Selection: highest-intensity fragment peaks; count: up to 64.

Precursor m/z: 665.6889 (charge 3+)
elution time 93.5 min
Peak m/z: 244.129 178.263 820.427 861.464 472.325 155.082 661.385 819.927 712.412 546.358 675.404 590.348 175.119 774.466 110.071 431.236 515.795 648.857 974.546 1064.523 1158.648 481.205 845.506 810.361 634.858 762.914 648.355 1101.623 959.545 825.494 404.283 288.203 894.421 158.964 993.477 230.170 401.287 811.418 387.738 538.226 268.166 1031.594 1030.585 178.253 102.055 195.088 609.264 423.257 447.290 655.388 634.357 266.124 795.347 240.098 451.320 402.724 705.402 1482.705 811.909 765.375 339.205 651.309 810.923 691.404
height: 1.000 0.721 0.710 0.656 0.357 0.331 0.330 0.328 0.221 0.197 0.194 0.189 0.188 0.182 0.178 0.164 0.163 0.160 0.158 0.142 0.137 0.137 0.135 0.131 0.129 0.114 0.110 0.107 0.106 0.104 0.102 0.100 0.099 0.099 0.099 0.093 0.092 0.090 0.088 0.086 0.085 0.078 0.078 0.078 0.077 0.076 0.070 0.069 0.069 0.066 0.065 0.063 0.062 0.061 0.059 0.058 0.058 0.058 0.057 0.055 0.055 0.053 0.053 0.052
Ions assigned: 244.129 y3, 404.283 b1, 590.348 b3, 661.385 b4, 774.466 b5, 845.506 b6, 959.545 b7, 1030.585 b8, 1101.623 b9, 1158.648 b10, 648.355 b11++, 819.927 b14++, 339.205 y4-H2O, 810.923 b14-H2O++, 811.418 b14-NH3++, 266.124 int. AGH, 268.166 int. LPG, 481.205 int. HLDD, 110.071 immonium H, 648.857 b11++ M+1, 1031.594 b8 M+1
Sequence: [TMTpro]-VADALANAAGHLDDLPGA
P(correct): 99%
PTMs: a TMTpro tag on the N-terminus | Monoisotopic mass: 1994.0394 Da | Error: +2.8 ppm | Bonds covered: 12 of 17 | Specificity: one end was not made by the enzyme | Residues the ladder does not order: A2-D3, L12-D14, P16-A18

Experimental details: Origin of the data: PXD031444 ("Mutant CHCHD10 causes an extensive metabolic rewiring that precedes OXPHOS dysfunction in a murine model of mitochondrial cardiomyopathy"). The sample derives from Mus musculus. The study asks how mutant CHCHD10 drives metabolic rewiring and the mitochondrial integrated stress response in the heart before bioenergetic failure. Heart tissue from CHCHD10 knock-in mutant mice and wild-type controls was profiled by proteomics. The sample: material: heart. Digestion of the proteins employed trypsin. MS/MS on Orbitrap Fusion Lumos, fragmentation by HCD.